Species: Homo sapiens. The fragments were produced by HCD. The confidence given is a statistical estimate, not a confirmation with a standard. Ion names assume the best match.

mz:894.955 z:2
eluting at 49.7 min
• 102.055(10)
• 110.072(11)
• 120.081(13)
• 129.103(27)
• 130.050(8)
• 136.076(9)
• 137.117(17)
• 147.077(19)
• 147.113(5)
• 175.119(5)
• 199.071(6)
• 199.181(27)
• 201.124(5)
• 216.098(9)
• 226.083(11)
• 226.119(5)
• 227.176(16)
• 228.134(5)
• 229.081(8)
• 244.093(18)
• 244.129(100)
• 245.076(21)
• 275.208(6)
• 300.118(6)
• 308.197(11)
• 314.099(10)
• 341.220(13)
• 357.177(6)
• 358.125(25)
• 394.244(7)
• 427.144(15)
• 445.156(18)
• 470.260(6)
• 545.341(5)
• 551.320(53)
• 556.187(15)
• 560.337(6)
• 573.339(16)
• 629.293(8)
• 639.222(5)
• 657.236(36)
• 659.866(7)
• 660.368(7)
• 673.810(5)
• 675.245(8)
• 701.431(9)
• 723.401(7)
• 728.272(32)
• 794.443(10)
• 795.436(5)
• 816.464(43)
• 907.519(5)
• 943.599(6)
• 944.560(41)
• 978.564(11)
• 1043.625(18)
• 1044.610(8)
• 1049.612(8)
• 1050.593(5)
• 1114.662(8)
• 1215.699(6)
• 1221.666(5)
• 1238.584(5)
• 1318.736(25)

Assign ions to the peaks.
147.077 (y1) | 244.129 (y2) | 551.320 (y5) | 816.464 (y8) | 944.560 (y9) | 1043.625 (y10) | 1114.662 (y11) | 1215.699 (y12) | 229.081 (b2) | 358.125 (b3) | 445.156 (b4) | 675.245 (b6) | 1238.584 (b12) | 130.050 (y1-NH3) | 226.119 (y2-H2O) | 427.144 (b4-H2O) | 556.187 (b5-H2O) | 657.236 (b6-H2O) | 728.272 (b7-H2O) | 245.076 (internal DE) | 308.197 (internal PPL) | 394.244 (internal KPPA) | 573.339 (internal PPAPPL) | 102.055 (immonium E)

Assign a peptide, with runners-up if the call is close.
[Acetyl]-ADESETAVKPPAPPLPQ, probability 99%

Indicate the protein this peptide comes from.
Glycylpeptide N-tetradecanoyltransferase 1 (NMT1, P30419), residues 2 to 18.

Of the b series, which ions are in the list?
b2, b3, b4, b6 and b12.